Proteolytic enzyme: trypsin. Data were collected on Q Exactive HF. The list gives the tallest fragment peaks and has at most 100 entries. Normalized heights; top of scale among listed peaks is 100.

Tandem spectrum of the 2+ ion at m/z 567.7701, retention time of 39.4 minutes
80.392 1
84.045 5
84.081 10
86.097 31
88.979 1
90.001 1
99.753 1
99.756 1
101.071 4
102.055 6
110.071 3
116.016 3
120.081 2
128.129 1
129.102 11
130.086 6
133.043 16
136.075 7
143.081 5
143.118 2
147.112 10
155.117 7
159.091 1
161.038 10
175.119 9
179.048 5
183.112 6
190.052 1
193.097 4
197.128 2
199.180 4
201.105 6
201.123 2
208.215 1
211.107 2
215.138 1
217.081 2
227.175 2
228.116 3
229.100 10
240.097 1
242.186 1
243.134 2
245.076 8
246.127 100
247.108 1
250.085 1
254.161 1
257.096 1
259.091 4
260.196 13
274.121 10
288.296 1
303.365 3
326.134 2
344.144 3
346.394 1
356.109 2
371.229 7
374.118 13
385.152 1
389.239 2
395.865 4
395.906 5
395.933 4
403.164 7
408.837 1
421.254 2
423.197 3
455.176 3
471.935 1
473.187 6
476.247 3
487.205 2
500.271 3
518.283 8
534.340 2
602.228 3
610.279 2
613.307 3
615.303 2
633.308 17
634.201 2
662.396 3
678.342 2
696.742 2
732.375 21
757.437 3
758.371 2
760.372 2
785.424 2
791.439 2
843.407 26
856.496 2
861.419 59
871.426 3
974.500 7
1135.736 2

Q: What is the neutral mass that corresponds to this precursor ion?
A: Using (m/z − 1.00728) × 2, the mass is 1133.526 Da.

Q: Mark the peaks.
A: y1 +K 147.112, y2 +L 260.196, y3 +E 389.239, y4 +E 518.283, y5 +D 633.308, y6 +V 732.375, y7 +E 861.419, y8 +I 974.500, b2 +C[+57.0215]I 274.121, b3 +E 403.164, y1-H2O 129.102, y1-NH3 130.086, y2-H2O 242.186, y3-H2O 371.229, y4-H2O 500.271, y5-H2O 615.303, y7-H2O 843.407, b3-H2O 385.152, a1 133.043, a2 246.127, int. IE-CO 215.138, int. DE-CO 217.081, int. IE 243.134, int. DE 245.076, int. EE 259.091, int. EVD-H2O 326.134, int. EVD 344.144, int. DEE-H2O 356.109, int. DEE 374.118, int. EVDE 473.187, int. DEEL 487.205, imm. E-H2O 84.045, imm. K-NH3 84.081, imm. L/I 86.097, imm. E 102.055

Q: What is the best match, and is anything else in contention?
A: C[+57.0215]IEVDEELK
Assignment confidence: 99%

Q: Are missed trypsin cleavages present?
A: No site was missed.

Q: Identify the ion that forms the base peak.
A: The peak at m/z 246.127 comes from a2, that is, the first 2 residues (CI), charge 1+, minus CO.

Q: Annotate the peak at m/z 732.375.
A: The identity of the m/z 732.375 peak is y6: the last 6 residues (VDEELK), charge 1+.